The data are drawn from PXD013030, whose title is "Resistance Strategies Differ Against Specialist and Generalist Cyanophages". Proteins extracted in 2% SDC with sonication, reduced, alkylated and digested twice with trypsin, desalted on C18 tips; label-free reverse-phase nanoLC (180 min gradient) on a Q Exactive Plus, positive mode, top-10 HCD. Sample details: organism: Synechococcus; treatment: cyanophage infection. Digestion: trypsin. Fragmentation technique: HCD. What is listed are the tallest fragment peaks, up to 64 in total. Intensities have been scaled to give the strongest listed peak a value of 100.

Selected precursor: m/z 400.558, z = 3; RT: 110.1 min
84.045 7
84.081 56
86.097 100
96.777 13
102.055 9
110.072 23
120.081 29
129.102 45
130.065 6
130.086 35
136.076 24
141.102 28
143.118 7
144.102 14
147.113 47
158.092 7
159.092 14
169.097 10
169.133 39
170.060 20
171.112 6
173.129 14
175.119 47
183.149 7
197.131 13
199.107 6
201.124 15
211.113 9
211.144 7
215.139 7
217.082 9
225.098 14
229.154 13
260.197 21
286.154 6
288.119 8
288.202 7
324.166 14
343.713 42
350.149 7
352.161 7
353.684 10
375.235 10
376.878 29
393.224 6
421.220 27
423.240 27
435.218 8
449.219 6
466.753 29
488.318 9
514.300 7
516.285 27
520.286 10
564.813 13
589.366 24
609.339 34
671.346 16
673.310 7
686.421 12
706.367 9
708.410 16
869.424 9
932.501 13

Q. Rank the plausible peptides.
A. APVSHVWYLK 99%

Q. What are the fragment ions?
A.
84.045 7 ?
84.081 56 immonium K-NH3
86.097 100 immonium L/I
96.777 13 ?
102.055 9 ?
110.072 23 immonium H
120.081 29 ?
129.102 45 y1-H2O
130.065 6 ?
130.086 35 y1-NH3
136.076 24 immonium Y
141.102 28 a2
143.118 7 ?
144.102 14 ?
147.113 47 y1
158.092 7 ?
159.092 14 immonium W
169.097 10 b2
169.133 39 ?
170.060 20 ?
171.112 6 ?
173.129 14 ?
175.119 47 ?
183.149 7 ?
197.131 13 ?
199.107 6 ?
201.124 15 ?
211.113 9 ?
211.144 7 ?
215.139 7 ?
217.082 9 ?
225.098 14 ?
229.154 13 ?
260.197 21 y2
286.154 6 ?
288.119 8 ?
288.202 7 ?
324.166 14 int VSH
343.713 42 ?
350.149 7 ?
352.161 7 ?
353.684 10 ?
375.235 10 ?
376.878 29 y9^3+
393.224 6 ?
421.220 27 int PVSH
423.240 27 y6^2+
435.218 8 ?
449.219 6 int VWY
466.753 29 y7^2+
488.318 9 ?
514.300 7 ?
516.285 27 y8^2+
520.286 10 int PVSHV
564.813 13 y9^2+
589.366 24 ?
609.339 34 y4
671.346 16 ?
673.310 7 ?
686.421 12 ?
706.367 9 int PVSHVW
708.410 16 y5
869.424 9 ?
932.501 13 y7